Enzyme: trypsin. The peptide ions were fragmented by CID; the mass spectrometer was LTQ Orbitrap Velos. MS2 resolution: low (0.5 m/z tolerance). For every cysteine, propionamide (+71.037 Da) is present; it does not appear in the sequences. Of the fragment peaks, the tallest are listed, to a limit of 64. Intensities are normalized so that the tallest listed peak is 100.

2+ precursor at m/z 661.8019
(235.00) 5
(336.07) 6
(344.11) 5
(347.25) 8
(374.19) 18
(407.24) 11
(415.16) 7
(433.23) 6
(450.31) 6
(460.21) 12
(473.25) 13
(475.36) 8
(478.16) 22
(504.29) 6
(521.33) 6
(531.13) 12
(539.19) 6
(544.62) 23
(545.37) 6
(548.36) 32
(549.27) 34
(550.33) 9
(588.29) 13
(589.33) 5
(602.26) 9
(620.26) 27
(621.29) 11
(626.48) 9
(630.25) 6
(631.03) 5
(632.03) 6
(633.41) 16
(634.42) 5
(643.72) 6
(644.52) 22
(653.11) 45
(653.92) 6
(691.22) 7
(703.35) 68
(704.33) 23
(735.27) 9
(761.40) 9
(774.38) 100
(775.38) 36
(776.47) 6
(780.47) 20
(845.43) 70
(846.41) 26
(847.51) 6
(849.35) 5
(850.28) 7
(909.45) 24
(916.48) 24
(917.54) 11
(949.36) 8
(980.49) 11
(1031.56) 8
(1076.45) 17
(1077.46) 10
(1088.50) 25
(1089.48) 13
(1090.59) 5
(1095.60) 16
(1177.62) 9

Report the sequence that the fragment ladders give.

At charge 2+, a precursor m/z of 661.8019 gives a neutral mass of 1321.589 Da.

Series: y; read from: C-terminus; start: water plus a proton (19.018):
y ion 374.19: +355.17 = an unresolved gap
y ion 473.25: +99.06 = V
y ion 588.29: +115.04 = D
y ion 703.35: +115.06 = D
y ion 774.38: +71.03 = A
y ion 845.43: +71.05 = A
y ion 916.48: +71.05 = A
y ion 1031.56: +115.08 = D
y ion 1088.50: +56.94 = G
Between the last y ion and the whole peptide (MH+): 234.10 = a gap (could be A + Y, or F + S, or H + P, or M(+15.99) + S, in either order)

Reading from the N-terminal end, the b series starts at a proton (1.007):
b2 235.00: +233.99 = a gap (could be A + Y, or F + S, or H + P, or M(+15.99) + S, in either order)
b4 407.24: +172.24 = a gap (could be A + T, or D + G, in either order)
b5 478.16: +70.92 = A
b6 549.27: +71.11 = A
b7 620.26: +70.99 = A
b8 735.27: +115.01 = D
b9 850.28: +115.01 = D
b10 949.36: +99.08 = V
b11 1077.46: +128.10 = K/Q
The gap from the last b ion to the whole peptide (MH+, less water) is 227.13, which corresponds to a gap (could be A + R, or K/Q + V, or L/I + N, in either order)

So far the sequence reads [233.99 Da]GDAAADDV(K/Q)[227.13 Da], with masses in place of the unread parts.

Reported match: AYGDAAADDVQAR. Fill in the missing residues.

AY weighs 234.100, for the gap of 233.99.
AR weighs 227.138, for the gap of 227.13.
Whole peptide: calculated 1321.590 Da, measured 1321.589.

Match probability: 99%
Fragment assignments: 235.00 b2, 374.19 y3, 407.24 b4, 460.21 b5-H2O, 473.25 y4, 478.16 b5, 521.33 a6, 531.13 b6-H2O, 549.27 b6, 550.33 b6+i, 588.29 y5, 589.33 y5+i, 602.26 b7-H2O, 620.26 b7, 621.29 b7+i, 626.48 y12^2, 653.11 p-H2O^2, 703.35 y6, 704.33 y6+i, 735.27 b8, 774.38 y7, 775.38 y7+i, 845.43 y8, 846.41 y8+i, 850.28 b9, 916.48 y9, 917.54 y9+i, 949.36 b10, 1031.56 y10, 1077.46 b11, 1088.50 y11, 1089.48 y11+i